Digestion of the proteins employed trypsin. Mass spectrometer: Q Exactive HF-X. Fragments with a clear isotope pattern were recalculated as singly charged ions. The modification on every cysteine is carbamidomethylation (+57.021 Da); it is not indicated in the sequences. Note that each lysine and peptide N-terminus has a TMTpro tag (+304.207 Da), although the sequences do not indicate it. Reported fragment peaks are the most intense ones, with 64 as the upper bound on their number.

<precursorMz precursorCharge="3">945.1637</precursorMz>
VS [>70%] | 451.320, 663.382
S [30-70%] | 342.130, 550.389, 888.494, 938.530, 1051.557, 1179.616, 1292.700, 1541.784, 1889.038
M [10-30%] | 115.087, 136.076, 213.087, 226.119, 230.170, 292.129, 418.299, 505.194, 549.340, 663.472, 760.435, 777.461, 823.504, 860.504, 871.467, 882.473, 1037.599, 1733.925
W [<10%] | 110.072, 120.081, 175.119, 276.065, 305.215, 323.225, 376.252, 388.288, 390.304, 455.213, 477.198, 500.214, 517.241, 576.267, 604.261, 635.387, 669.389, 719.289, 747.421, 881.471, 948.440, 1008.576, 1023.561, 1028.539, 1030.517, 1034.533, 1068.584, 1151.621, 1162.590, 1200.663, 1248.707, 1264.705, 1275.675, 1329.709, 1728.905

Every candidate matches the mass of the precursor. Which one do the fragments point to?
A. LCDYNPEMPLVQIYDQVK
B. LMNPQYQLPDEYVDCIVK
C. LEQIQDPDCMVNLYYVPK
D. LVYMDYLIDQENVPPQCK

B - LMNPQYQLPDEYVDCIVK. Matched b and y ions per candidate: 3 for A, 17 for B, 3 for C and 3 for D.

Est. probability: 0.99
Fragment matches: 451.320: y1 +K | 550.389: y2 +V | 663.472: y3 +I | 823.504: y4 +C | 938.530: y5 +D | 1037.599: y6 +V | 1200.663: y7 +Y | 1329.709: y8 +E | 1541.784: y10 +PD | 418.299: b1 +L | 549.340: b2 +M | 663.382: b3 +N | 760.435: b4 +P | 888.494: b5 +Q | 1051.557: b6 +Y | 1179.616: b7 +Q | 1292.700: b8 +L | 871.467: b5-NH3 | 1034.533: b6-NH3 | 1162.590: b7-NH3 | 1275.675: b8-NH3 | 390.304: a1 | 635.387: a3 | 860.504: a5 | 1023.561: a6 | 1151.621: a7 | 1264.705: a8 | 213.087: int PD | 226.119: int PQ | 276.065: int DC | 292.129: int QY | 342.130: int PDE | 455.213: int LPDE | 505.194: int PDEY | 517.241: int PQYQ | 604.261: int PDEYV | 719.289: int PDEYVD | 136.076: imm Y | 305.215: whole tag